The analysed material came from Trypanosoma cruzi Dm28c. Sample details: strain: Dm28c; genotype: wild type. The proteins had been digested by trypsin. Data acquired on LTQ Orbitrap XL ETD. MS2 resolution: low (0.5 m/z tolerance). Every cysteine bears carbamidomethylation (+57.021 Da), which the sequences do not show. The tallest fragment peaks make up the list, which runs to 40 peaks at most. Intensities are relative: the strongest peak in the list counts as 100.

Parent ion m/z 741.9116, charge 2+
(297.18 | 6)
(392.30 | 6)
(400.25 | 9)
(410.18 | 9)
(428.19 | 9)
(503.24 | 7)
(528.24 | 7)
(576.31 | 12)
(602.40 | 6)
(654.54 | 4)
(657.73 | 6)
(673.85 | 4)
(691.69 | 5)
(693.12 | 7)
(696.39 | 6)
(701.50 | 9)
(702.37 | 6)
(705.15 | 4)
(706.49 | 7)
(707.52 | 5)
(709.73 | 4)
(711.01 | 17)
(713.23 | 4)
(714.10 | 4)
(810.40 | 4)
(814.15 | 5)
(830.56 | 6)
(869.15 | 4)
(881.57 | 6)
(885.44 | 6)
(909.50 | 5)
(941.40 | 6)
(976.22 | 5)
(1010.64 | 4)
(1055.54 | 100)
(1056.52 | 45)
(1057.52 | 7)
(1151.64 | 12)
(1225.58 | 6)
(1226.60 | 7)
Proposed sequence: [+27.9949]-TKGLPQEVVEQVK - 0.40; T[+27.9949]KGLPQEVVEQVK - 0.40; TK[+27.9949]GLPQEVVEQVK - 0.05
These differ only in where the modification sits.
Protein match: pyruvate, phosphate dikinase (TCDM_00696, V5BBD4)
Location: 59-71
Labelled peaks, taking the likeliest candidate:
503.24 y4
602.40 y5
701.50 y6
830.56 y7
1055.54 y9
528.24 y9^2
1225.58 y11
428.19 b4
881.57 b8
941.40 y8-NH3
1151.64 y10-NH3
297.18 b3-H2O
410.18 b4-H2O
400.25 a4
576.31 y10-H2O^2 or y10-NH3^2
1056.52 y9 isotope